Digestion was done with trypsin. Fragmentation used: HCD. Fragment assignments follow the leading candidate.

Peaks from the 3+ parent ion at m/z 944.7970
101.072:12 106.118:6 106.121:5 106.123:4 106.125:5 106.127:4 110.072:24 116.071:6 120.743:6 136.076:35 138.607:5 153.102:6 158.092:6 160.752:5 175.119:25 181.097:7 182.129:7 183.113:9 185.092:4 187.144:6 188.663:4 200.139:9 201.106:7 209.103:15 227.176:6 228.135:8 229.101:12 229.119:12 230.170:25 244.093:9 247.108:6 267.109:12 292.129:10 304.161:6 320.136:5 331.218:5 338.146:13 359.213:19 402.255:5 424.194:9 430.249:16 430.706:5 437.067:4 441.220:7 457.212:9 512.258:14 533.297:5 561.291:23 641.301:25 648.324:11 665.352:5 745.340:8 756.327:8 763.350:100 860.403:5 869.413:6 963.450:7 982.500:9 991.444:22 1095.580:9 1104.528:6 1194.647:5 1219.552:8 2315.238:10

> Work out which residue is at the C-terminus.
It is arginine (R).

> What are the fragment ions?
175.119,y(1) +R
304.161,y(2) +E
441.220,y(3) +H
512.258,y(4) +A
641.301,y(5) +E
756.327,y(6) +D
869.413,y(7) +L
982.500,y(8) +L
1095.580,y(9) +I
1194.647,y(10) +V
359.213,b(1) +(tmt)-E
430.249,b(2) +A
561.291,b(3) +M
648.324,b(4) +S
763.350,b(5) +D
860.403,b(6) +P
991.444,b(7) +M
1104.528,b(8) +L
1219.552,b(9) +D
158.092,y(1)-NH3
424.194,y(3)-NH3
745.340,b(5)-H2O
331.218,a(1)
402.255,a(2)
533.297,a(3)
963.450,a(7)
200.139,int QV-CO
201.106,int PM-CO
209.103,int AH
227.176,int IL
228.135,int QV
229.101,int PM
229.119,int LD
244.093,int DQ
267.109,int HE
292.129,int QY
320.136,int EAH-H2O
338.146,int EAH
457.212,int DPML
101.072,immonium Q
110.072,immonium H
136.076,immonium Y
230.170,tag ion

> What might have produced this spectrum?
#1 (tmt)-EAMSDPMLDQYQVILLDEAHER (99%)

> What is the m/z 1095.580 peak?
The peak at m/z 1095.580 is assigned to y(9), which represents the last 9 residues (ILLDEAHER), charge 1+.